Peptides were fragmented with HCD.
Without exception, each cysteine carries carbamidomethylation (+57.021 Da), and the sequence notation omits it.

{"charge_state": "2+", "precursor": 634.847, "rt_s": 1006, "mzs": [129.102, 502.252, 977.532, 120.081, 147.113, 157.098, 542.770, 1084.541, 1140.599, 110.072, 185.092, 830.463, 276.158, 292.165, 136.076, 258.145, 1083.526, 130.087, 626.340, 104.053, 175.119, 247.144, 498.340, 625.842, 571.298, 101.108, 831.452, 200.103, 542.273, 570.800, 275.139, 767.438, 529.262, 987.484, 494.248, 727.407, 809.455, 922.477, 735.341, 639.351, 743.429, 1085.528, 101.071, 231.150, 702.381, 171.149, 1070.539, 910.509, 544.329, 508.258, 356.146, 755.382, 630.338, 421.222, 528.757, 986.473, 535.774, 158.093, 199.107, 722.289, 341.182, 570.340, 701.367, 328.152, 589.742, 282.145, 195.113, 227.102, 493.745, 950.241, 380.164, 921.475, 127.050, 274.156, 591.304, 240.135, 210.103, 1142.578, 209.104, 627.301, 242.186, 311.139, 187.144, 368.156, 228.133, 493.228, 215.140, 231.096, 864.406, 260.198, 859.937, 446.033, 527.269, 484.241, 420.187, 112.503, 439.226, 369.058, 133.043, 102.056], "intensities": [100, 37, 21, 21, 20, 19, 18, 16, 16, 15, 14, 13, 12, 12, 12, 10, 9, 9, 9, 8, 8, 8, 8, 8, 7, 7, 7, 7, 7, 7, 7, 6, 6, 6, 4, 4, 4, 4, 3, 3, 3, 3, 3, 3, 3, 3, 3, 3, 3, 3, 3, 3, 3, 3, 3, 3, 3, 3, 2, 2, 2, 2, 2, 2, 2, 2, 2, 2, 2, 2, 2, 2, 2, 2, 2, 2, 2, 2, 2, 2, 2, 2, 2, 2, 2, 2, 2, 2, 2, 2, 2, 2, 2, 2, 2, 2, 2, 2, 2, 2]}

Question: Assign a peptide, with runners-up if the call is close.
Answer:
1. KYFSLKPEEK	very high, 99%

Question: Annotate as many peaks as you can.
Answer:
mz,ion
101.108,a1
102.056,immonium E
120.081,immonium F
129.102,y1-H2O
130.087,y1-NH3
136.076,immonium Y
147.113,y1
258.145,y2-H2O
274.156,b2-H2O
275.139,b2-NH3
276.158,y2
292.165,b2
356.146,int. PEE
421.222,b3-H2O
484.241,y4-H2O
502.252,y4
508.258,b4-H2O
570.800,y9^2+
571.298,y9^2+ M+1
625.842,precursor-H2O^2+
626.340,precursor-NH3^2+
639.351,b5
743.429,y6
767.438,b6
830.463,y7
977.532,y8
1140.599,y9

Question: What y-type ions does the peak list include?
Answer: y1, y2, y4, y6, y7, y8 and y9.